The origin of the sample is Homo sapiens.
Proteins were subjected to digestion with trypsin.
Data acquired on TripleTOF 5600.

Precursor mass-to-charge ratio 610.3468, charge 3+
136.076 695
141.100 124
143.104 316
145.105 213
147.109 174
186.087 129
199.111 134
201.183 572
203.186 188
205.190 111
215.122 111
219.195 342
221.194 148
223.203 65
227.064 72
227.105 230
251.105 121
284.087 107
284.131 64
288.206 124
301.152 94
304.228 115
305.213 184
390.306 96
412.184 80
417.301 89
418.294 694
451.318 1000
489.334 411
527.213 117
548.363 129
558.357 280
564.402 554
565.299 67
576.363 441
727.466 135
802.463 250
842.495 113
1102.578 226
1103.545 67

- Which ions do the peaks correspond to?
  y1: 451.32
y2: 564.40
y3: 727.47
y4: 842.50
b1: 418.29
b2: 489.33
b3: 576.36
b5: 802.46
b8: 1102.58
b3-H2O: 558.36
a1: 390.31
a3: 548.36
int(GQ): 186.09
int(PE): 227.11
int(PEGQ): 412.18
int(PEGQD): 527.21
immonium Y: 136.08
whole tag: 305.21

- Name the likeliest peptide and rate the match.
  [+304.2054]-IASPEGQDYLK[+304.2054]
Match probability: 0.99
Other candidates: -

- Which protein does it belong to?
  RNA-splicing ligase RtcB homolog (RTCB, Q9Y3I0), residues 298 to 308.

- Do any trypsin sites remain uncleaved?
  None present.

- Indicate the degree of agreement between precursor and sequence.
  theoretical_mz=610.3470; error=-0.3 ppm.

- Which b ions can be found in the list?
  b1, b2, b3, b5 and b8.